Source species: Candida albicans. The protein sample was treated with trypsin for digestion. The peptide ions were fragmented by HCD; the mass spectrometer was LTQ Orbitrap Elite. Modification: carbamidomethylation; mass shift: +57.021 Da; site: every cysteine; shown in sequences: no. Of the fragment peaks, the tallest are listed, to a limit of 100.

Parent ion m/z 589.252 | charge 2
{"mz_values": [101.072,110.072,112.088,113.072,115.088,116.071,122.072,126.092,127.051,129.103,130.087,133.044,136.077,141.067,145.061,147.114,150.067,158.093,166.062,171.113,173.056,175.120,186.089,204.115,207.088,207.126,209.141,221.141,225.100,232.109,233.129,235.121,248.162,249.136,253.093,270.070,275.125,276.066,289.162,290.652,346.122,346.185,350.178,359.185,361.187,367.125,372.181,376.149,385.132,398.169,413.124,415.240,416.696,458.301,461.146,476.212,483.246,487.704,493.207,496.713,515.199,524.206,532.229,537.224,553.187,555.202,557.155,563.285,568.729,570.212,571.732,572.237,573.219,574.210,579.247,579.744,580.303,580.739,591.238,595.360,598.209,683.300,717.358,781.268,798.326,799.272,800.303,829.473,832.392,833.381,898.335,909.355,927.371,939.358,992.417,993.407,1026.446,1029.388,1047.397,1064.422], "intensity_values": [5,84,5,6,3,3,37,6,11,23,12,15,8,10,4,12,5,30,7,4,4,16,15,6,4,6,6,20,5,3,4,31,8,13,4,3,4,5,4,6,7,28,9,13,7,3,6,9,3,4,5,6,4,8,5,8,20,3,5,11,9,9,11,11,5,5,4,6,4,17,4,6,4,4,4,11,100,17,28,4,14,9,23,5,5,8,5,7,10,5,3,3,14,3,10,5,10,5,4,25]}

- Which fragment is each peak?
  175.12 y1 +R | 289.16 y3 +GG | 346.19 y4 +G | 483.25 y5 +H | 580.30 y6 +P | 290.65 y6²⁺ | 717.36 y7 +H | 359.19 y7²⁺ | 832.39 y8 +D | 416.70 y8²⁺ | 992.42 y9 +C | 496.71 y9²⁺ | 532.23 y10²⁺ +A | 186.09 b2 +NA | 346.12 b3 +C | 461.15 b4 +D | 598.21 b5 +H | 487.70 y9-H2O²⁺ | 158.09 a2 | 570.21 a5 | 580.74 precursor-NH3²⁺ | 207.13 internal HP-CO | 225.10 internal DH-CO | 235.12 internal HP | 253.09 internal DH | 276.07 internal CD | 372.18 internal HPH | 413.12 internal CDH | 110.07 imm(H) | 112.09 imm(R-NH3) | 133.04 imm(C(cam))

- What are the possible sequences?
  * NACDHPHGGGR - 0.99

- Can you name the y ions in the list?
  y1, y3, y4, y5, y6, y7, y8, y9 and y10.

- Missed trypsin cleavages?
  No missed cleavages.